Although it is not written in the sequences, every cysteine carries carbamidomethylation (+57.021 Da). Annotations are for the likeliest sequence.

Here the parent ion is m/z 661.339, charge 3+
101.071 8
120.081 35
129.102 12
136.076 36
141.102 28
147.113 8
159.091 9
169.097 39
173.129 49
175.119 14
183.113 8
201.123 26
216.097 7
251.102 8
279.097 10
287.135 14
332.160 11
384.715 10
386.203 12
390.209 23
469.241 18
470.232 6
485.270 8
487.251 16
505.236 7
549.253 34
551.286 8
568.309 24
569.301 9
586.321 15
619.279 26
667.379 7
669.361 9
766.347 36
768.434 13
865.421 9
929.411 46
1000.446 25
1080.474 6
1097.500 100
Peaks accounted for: 175.12 -> y1 +R, 390.21 -> y3 +SQ, 505.24 -> y4 +D, 619.28 -> y5 +N, 766.35 -> y6 +F, 929.41 -> y7 +Y, 1000.45 -> y8 +A, 1097.50 -> y9 +P, 549.25 -> y9(2+), 201.12 -> b2 +TV, 487.25 -> b5 +TNA, 586.32 -> b6 +V, 1080.47 -> y9-NH3, 183.11 -> b2-H2O, 469.24 -> b5-H2O, 568.31 -> b6-H2O, 667.38 -> b7-H2O, 173.13 -> a2, 141.10 -> PA-CO internal, 169.10 -> PA internal, 216.10 -> TN internal, 287.14 -> TNA internal, 332.16 -> PAY internal, 386.20 -> VTNA internal, 101.07 -> imm Q, 120.08 -> imm F, 136.08 -> imm Y
Leading candidate: TVTNAVVTVPAYFNDSQR
Estimated probability: 99%
Alternatives: none in contention
Share of listed intensity explained: 85%; Bonds covered: 11 of 17; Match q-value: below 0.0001; Observed mass: 1980.995 Da

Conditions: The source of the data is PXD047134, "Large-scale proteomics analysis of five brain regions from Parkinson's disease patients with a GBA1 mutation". Origin (species): Homo sapiens. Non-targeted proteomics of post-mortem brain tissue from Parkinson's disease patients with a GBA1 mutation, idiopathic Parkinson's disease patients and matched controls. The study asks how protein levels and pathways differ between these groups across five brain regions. Sample details: material: brain tissue; clinical group: idiopathic Parkinson's disease. Digestion of the proteins employed trypsin. Instrument = Q Exactive HF; fragmentation = HCD.